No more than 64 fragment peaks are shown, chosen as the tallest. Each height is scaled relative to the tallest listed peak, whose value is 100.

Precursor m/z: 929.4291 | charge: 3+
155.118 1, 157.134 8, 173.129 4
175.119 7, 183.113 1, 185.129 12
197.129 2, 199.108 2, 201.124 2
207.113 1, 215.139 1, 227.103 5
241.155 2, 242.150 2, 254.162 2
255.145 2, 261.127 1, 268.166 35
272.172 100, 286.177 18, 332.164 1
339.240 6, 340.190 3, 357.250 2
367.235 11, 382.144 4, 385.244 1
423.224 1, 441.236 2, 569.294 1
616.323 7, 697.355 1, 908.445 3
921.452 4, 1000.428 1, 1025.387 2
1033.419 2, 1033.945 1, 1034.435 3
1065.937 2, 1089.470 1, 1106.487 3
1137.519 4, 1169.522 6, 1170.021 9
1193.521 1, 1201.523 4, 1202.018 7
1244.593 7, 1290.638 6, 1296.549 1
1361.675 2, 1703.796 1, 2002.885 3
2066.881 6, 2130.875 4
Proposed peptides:
* ALTVPELTQQM(ox)FDAKNM(ox)MC(cam)ASDPR [0.45]
* ALTVPELTQQM(ox)FDAKNMM(ox)C(cam)ASDPR [0.40]
* none of these [0.15]
The fragments leave the site open.
Measured neutral mass: 2785.265 Da
Peaks accounted for, taking the likeliest candidate:
155.118 1 unknown, 157.134 8 a2, 173.129 4 internal TV-CO
175.119 7 y1, 183.113 1 internal TV-H2O, 185.129 12 b2
197.129 2 internal VP, 199.108 2 internal PE-CO, 201.124 2 internal TV
207.113 1 unknown, 215.139 1 internal LT, 227.103 5 internal PE
241.155 2 unknown, 242.150 2 unknown, 254.162 2 y2-H2O
255.145 2 y2-NH3, 261.127 1 unknown, 268.166 35 b3-H2O
272.172 100 y2, 286.177 18 b3, 332.164 1 unknown
339.240 6 unknown, 340.190 3 internal PEL, 357.250 2 a4
367.235 11 b4-H2O, 382.144 4 unknown, 385.244 1 b4
423.224 1 unknown, 441.236 2 internal PELT, 569.294 1 internal PELTQ
616.323 7 unknown, 697.355 1 internal PELTQQ, 908.445 3 unknown
921.452 4 unknown, 1000.428 1 unknown, 1025.387 2 unknown
1033.419 2 y9-CH4SO, 1033.945 1 unknown, 1034.435 3 unknown
1065.937 2 unknown, 1089.470 1 unknown, 1106.487 3 unknown
1137.519 4 unknown, 1169.522 6 y20-CH4SO 2+, 1170.021 9 y20-CH4SO 2+ isotope
1193.521 1 unknown, 1201.523 4 y20 2+, 1202.018 7 y20 2+ isotope
1244.593 7 unknown, 1290.638 6 unknown, 1296.549 1 y11
1361.675 2 unknown, 1703.796 1 unknown, 2002.885 3 unknown
2066.881 6 unknown, 2130.875 4 unknown

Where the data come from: Digestion protease: trypsin. Measurements were performed with Q Exactive as the instrument.